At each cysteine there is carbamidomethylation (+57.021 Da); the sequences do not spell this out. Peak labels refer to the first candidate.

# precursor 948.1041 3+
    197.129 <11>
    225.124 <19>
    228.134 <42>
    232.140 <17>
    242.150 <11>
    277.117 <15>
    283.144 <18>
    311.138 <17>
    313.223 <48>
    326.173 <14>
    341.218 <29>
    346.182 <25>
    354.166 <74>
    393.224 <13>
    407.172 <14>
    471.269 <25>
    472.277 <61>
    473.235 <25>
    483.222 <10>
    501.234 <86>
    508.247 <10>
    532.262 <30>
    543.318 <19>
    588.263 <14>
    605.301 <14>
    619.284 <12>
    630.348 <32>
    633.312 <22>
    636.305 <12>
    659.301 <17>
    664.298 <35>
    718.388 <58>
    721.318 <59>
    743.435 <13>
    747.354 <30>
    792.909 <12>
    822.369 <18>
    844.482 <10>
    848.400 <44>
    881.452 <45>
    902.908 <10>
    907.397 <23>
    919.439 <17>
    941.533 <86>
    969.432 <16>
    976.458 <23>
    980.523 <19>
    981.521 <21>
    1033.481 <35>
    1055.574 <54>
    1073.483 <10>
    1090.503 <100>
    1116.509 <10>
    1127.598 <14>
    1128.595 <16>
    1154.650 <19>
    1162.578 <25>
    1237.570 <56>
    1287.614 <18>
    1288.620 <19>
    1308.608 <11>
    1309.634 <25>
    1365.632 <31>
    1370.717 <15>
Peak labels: y2+ +GR at 232.140, y3+ +N at 346.182, y4+ +W at 532.262, y5+ +T at 633.312, y6+ +N at 747.354, y7+ +T at 848.400, y8+ +A at 919.439, y9+ +G at 976.458, y10+ +G at 1033.481, y11+ +G at 1090.503, y12+ +F at 1237.570, y12++ at 619.284, y13+ +A at 1308.608, y14+ +G at 1365.632, b2+ +(-17.03)-QL at 225.124, b3+ +E at 354.166, b4+ +F at 501.234, b5+ +Y at 664.298, b6+ +G at 721.318, b7+ +W at 907.397, y11-NH3+ at 1073.483, y18-H2O++ at 902.908, b4-H2O+ at 483.222, a2+ at 197.129, a3+ at 326.173, a5+ at 636.305, internal LQ at 242.150, internal EF at 277.117, internal YGW at 407.172
Sequences that fit:
  (-17.03)-QLEFYGWLQSNQGAFGGGATNTWNGR [99%]
Modified residues: cyclisation to pyroglutamate on the N-terminus | Formula: C128H176N36O39 | Theoretical neutral mass: 2841.2895 Da | Error: +0.3 ppm | Source protein: Glycoside hydrolase family protein 48 (PSYICH_LOCUS4914, A0A9P0CRY6) | Residues: 381-406 | Organism: Psylliodes chrysocephalus
Probable second peptide in the scan: YFLGNLASGGAAGATSLCFVYPLDFAR (3+), giving b2+ at 311.138, y3+ at 393.224, y6+ at 718.388, y7+ at 881.452, y8+ at 980.523, y10+ at 1287.614

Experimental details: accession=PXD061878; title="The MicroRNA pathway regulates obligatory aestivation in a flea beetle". Species: Psylliodes chrysocephalus. The digestion used trypsin. Fragmentation by HCD; spectra measured on Q Exactive.